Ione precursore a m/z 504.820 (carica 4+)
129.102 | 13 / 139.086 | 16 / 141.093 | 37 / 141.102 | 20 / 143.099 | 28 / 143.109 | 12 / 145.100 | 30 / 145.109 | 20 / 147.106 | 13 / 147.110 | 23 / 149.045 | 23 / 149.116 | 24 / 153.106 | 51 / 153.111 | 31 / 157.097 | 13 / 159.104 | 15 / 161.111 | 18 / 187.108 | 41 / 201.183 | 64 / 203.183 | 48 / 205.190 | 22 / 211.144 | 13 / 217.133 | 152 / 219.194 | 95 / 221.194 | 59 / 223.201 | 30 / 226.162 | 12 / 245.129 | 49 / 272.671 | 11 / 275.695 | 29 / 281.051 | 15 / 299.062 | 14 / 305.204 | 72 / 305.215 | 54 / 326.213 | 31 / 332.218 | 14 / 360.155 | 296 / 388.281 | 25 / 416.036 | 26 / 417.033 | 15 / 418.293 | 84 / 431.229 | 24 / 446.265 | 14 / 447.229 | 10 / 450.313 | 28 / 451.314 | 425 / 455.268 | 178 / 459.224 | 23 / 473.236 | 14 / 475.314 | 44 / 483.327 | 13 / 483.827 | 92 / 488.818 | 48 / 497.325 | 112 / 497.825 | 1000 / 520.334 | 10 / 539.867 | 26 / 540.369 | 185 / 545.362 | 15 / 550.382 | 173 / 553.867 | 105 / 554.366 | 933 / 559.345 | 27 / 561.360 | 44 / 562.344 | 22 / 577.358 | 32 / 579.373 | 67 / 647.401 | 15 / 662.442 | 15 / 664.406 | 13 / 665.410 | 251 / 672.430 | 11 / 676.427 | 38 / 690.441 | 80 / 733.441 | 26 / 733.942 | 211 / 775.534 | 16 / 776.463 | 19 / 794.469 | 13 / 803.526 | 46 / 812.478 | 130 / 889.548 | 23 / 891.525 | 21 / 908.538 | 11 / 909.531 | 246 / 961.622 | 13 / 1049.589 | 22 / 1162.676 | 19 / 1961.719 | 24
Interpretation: (+304.21)-LGSK(+304.21)LPFDVK(+304.21)
Confidence: very strong
Intensity explained: 71%
Neutral mass: 2015.251 Da
Interpreted peaks: 211.144 internal LP; 217.133 internal PF-CO; 226.162 y1^2+; 245.129 internal PF; 275.695 y2^2+; 305.215 cleaved tag; 360.155 internal PFD; 418.293 b1; 446.265 y5-H2O^2+; 451.314 y1; 455.268 y5^2+; 459.224 internal PFDV; 473.236 internal LPFD; 475.314 b2; 488.818 b4-H2O^2+; 497.825 b4^2+; 520.334 internal SK(+304.21); 545.362 b5-H2O^2+; 550.382 y2; 554.366 b5^2+; 559.345 internal GSK(+304.21)-H2O; 562.344 b3; 577.358 internal GSK(+304.21); 647.401 y3-H2O; 665.410 y3; 676.427 b7^2+; 690.441 internal GSK(+304.21)L; 733.942 b8^2+; 794.469 y4-H2O; 812.478 y4; 891.525 y5-H2O; 909.531 y5

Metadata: The material is from Phaeodactylum tricornutum. Experimental condition: material: cells; fraction: fraction 2. Instrument of acquisition: LTQ Orbitrap Velos.